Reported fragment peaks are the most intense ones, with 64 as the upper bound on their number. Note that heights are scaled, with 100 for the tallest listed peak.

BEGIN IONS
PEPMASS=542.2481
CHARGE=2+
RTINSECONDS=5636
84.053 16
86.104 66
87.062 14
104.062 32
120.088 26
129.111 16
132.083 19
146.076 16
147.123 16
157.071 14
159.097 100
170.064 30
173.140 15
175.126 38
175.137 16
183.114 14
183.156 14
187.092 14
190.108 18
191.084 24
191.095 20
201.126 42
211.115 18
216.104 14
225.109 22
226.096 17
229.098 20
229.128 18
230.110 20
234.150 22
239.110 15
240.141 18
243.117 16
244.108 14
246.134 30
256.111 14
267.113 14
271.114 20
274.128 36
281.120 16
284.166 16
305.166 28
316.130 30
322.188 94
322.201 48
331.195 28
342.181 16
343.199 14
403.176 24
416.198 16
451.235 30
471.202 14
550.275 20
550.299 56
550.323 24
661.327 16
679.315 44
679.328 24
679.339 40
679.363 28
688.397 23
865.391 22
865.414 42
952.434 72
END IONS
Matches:
1. MSWEVEFR [high]
Modifications: none
Molecular formula: C49H70N12O14S
Precursor error: -3.6 ppm
Cleavages seen: 7 of 7
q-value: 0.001
Neutral mass: 1082.482 Da
Order not fixed by the main ion series: none
Fragment ions: immonium R 129.11, y1 175.13, a2 191.08, y2-NH3 305.17, y2 322.19, y3 451.24, y4 550.30, y5-H2O 661.33, y5 679.34, y6 865.41, y7 952.43

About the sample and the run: The study profiles the whole proteomes of 7 Helicobacter pylori strains by LC-MS/MS. It searches the data against a non-redundant tryptic peptide database built from 52 sequenced H. pylori genomes, so that strains without a sequenced genome can also be analysed. Strains are clustered by proteome profile and compared with genome-based clustering, and phosphorylation sites are identified. Sample conditions: organism: Helicobacter pylori. Protease used: trypsin.